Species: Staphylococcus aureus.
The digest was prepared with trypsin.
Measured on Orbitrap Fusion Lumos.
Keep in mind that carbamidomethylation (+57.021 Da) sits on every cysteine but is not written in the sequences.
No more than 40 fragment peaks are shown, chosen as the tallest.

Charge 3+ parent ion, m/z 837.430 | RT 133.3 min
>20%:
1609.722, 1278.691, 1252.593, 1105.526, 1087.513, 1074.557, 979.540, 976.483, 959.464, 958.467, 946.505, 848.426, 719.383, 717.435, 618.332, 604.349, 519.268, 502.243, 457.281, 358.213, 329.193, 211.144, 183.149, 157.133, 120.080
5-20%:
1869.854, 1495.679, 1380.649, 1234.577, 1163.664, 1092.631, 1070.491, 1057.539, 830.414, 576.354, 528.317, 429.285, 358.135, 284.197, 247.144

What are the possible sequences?
AIPIFVFLNDQFEQETVW(+3.99)GPR (90%)

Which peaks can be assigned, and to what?
imm(F) = 120.080; a2 = 157.133; int IP-CO = 183.149; int IP = 211.144; int FV = 247.144; y3 = 329.193; int NDQ = 358.135; int PIF = 358.213; int PIFV = 457.281; y4-NH3 = 502.243; y4 = 519.268; int PIFVF = 604.349; y5 = 618.332; int PIFVFL = 717.435; y6 = 719.383; y7-H2O = 830.414; y7 = 848.426; y8-H2O = 958.467; y8-NH3 = 959.464; y8 = 976.483; y9-H2O = 1087.513; y9 = 1105.526; y10-H2O = 1234.577; y10 = 1252.593; y11 = 1380.649; y12 = 1495.679; y13 = 1609.722

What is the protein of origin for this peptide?
Thioredoxin (NCTC8317_01881, A0AB74Q5Q8), residues 107 to 127 (shared; other genes: 6).

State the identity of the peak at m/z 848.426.
The signal at m/z 848.426 is annotated y7: the last 7 residues (ETVWGPR), charge 1+.

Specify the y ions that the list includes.
y3, y4, y5, y6, y7, y8, y9, y10, y11, y12 and y13.